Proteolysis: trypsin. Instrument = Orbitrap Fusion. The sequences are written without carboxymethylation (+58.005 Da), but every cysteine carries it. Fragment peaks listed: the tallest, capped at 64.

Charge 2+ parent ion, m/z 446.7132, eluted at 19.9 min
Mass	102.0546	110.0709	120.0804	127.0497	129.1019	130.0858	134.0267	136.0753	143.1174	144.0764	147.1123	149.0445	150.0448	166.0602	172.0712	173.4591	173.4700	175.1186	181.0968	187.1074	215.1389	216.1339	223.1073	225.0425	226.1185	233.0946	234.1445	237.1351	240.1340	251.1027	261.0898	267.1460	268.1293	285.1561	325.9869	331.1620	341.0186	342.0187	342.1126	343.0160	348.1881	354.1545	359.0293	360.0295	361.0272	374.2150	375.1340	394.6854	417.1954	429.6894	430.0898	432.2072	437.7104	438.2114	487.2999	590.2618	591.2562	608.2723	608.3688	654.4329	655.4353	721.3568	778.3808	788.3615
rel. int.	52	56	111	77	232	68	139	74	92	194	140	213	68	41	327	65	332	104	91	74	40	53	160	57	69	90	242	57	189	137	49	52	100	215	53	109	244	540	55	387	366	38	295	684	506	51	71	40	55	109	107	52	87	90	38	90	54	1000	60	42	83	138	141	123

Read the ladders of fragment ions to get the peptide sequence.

The precursor has m/z 446.7132 and charge 2+, which gives a neutral mass of 891.412 Da.

From the C-terminus, the y series, with water plus one proton (19.018) as its origin:
y1 147.1123: +128.0945 = K
y2 234.1445: +87.0322 = S
y3 348.1881: +114.0436 = N
y5 608.2723: +260.0842 = a gap that may be C(+58.01) + V, or E + M (this step gives no order)
y6 721.3568: +113.0845 = L/I
y7 778.3808: +57.0240 = G
Step from the last y ion to MH+: 114.04 = N

b ladder, starting at 1.007 for a proton, read from the N-terminus:
b2 172.0712: +171.0639 = a gap that may be G + N (this step gives no order)
b3 285.1561: +113.0849 = L/I

That gives NGL[260.0842]NSK; these steps do not settle the rest. L is written for L/I.

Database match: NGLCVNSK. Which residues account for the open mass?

260.0842 Da is C(+58.01)V, whose residues add up to 260.083.
Its calculated mass is 891.412 Da, and the precursor gives 891.412.

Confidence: secure
Fragment matches: 608.27 y5, 348.19 y3, 172.07 b2, 234.14 y2, 129.10 y1-H2O, 285.16 b3, 144.08 a2, 778.38 y7, 147.11 y1, 721.36 y6, 331.16 y3-NH3, 268.13 b3-NH3, 438.21 parent-H2O(2+) 13C, 590.26 y5-H2O, 437.71 parent-H2O(2+), 375.13 internal CVN, 130.09 y1-NH3, 216.13 y2-H2O, 267.15 b3-H2O